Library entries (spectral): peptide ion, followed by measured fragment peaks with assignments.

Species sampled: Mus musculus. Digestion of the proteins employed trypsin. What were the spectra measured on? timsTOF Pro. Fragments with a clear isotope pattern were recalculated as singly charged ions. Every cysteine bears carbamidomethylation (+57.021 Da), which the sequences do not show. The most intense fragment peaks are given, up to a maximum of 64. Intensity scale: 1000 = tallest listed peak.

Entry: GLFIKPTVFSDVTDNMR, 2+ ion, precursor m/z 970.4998
m=233.159 h=13
m=273.166 h=18
m=318.179 h=89 = b3
m=396.247 h=14
m=403.268 h=13 = a4
m=404.271 h=14
m=420.197 h=26 = y3
m=431.258 h=76 = b4
m=509.267 h=12
m=518.242 h=11
m=559.359 h=35 = b5
m=612.828 h=15
m=673.862 h=16
m=677.538 h=15
m=691.308 h=17 = y12++
m=717.399 h=12
m=732.859 h=17
m=735.336 h=14 = y6
m=755.370 h=46 = y13++
m=811.910 h=27 = y14++
m=830.391 h=13
m=853.458 h=12
m=856.520 h=25 = b8
m=864.426 h=12
m=865.958 h=10
m=885.446 h=22 = y15++
m=886.965 h=10
m=937.405 h=18 = y8
m=958.466 h=11
m=962.508 h=12
m=964.479 h=11
m=972.477 h=23
m=972.940 h=10
m=973.546 h=20
m=992.493 h=13
m=1084.479 h=59 = y9
m=1324.633 h=13
m=1366.632 h=14
m=1381.633 h=142 = y12
m=1383.628 h=27
m=1509.731 h=15 = y13
m=1625.012 h=11
m=1896.861 h=12
m=1924.966 h=32
m=1939.986 h=1000 = prec
m=1942.847 h=22
m=1944.024 h=26
Assignment confidence: very strong

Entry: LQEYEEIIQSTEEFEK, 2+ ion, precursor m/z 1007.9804
m=371.192 h=84 = b3
m=389.179 h=93
m=398.239 h=40
m=404.142 h=30 = int(EYE-H2O)
m=422.153 h=32 = int(EYE)
m=449.159 h=26
m=488.253 h=94
m=534.253 h=104 = b4
m=550.204 h=38
m=646.274 h=26 = b5-NH3
m=661.235 h=66
m=663.292 h=170 = b5
m=722.334 h=27
m=774.332 h=58 = b6-H2O
m=775.311 h=35 = b6-NH3
m=778.370 h=28
m=782.358 h=83 = y6
m=792.339 h=167 = b6
m=822.380 h=68
m=869.392 h=115 = y7
m=871.405 h=33
m=872.406 h=38
m=877.430 h=41 = a7
m=888.389 h=55 = b7-NH3
m=893.416 h=41
m=905.424 h=255 = b7
m=907.453 h=33
m=908.424 h=37
m=945.376 h=44
m=963.978 h=30
m=980.490 h=35
m=997.445 h=290 = y8
m=999.964 h=48
m=1002.368 h=35
m=1009.913 h=53
m=1010.464 h=44
m=1015.472 h=56
m=1018.507 h=44 = b8
m=1020.507 h=43
m=1076.490 h=156
m=1077.478 h=58
m=1094.496 h=170
m=1111.539 h=46
m=1147.557 h=29
m=1148.539 h=58
m=1152.875 h=48
m=1175.548 h=108
m=1193.558 h=101
m=1196.905 h=43
m=1223.613 h=89 = y10
m=1277.592 h=29
m=1481.714 h=28
m=1508.733 h=36
m=1553.751 h=34
m=1605.783 h=35
m=1730.836 h=39
m=1901.864 h=47 = y15
m=1913.907 h=34
m=1915.380 h=71
m=1970.970 h=31
m=2000.901 h=35
m=2014.944 h=1000 = prec
m=2219.037 h=142
m=2413.102 h=35
Assignment confidence: very strong